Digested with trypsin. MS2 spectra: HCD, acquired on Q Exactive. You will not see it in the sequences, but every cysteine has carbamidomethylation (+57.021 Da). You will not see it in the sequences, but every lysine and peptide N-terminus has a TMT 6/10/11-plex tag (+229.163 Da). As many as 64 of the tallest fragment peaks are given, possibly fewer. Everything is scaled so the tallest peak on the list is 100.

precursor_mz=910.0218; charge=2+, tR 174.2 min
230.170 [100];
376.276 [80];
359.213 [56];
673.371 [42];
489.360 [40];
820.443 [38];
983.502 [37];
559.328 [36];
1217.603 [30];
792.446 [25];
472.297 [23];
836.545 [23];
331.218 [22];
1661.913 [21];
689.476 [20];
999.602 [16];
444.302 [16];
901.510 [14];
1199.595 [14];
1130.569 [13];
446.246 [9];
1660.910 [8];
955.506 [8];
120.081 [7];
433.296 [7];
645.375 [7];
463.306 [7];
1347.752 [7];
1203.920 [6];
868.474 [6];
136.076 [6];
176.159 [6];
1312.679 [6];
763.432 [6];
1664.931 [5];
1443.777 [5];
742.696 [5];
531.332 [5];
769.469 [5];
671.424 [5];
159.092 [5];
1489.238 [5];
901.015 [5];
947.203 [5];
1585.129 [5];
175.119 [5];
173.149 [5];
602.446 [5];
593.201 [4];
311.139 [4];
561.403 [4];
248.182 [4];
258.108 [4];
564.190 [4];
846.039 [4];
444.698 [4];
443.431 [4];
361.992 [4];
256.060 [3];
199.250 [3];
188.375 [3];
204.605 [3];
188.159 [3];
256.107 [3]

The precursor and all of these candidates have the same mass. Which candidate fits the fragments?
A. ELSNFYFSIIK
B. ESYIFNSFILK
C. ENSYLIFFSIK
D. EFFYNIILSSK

Candidate A, ELSNFYFSIIK. Matched b and y ions per candidate: 16 for A, 9 for B, 4 for C and 4 for D.

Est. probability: 99%
Peak labels: 120.081: imm. F, 136.076: imm. Y, 230.170: tag ion, 311.139: int(FY), 331.218: a1, 359.213: b1, 376.276: y1, 444.302: a2, 472.297: b2, 489.360: y2, 531.332: a3, 559.328: b3, 602.446: y3, 645.375: a4, 673.371: b4, 689.476: y4, 792.446: a5, 820.443: b5, 836.545: y5, 901.015: prec-H2O++, 901.510: prec-NH3++, 955.506: a6, 983.502: b6, 999.602: y6, 1130.569: b7, 1199.595: b8-H2O, 1217.603: b8, 1312.679: b9-H2O, 1347.752: y9, 1443.777: b10